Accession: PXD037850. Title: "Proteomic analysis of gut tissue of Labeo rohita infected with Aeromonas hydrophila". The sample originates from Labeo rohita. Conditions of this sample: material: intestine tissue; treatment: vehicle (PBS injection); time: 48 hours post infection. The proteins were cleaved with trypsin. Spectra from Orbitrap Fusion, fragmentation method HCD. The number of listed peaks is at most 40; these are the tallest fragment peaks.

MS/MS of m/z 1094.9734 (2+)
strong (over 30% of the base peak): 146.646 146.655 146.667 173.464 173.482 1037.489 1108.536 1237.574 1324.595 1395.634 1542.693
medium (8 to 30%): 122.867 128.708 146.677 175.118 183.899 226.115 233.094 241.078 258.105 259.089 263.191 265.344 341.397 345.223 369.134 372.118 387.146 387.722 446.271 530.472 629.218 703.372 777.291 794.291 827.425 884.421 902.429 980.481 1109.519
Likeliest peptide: EMEEQFASEAGNYQETVAR, probability 98%
Formula: C91H137N25O36S; Precursor error: -2.6 ppm; Bond coverage: 11 of 18; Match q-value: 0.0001; Taxon: Labeo rohita; Stretches of unproven order: E1-Q5, N12-Y13, Q14-E15, V17-A18
Ion assignments:
175.118 → y1
233.094 → a2
241.078 → EE-H2O internal
258.105 → EQ internal
259.089 → EE internal
345.223 → y3
372.118 → b3-H2O
387.146 → EEQ internal
446.271 → y4
629.218 → b5-H2O
703.372 → y6
777.291 → b6-NH3
794.291 → b6
980.481 → y8
1037.489 → y9
1108.536 → y10
1237.574 → y11
1324.595 → y12
1395.634 → y13
1542.693 → y14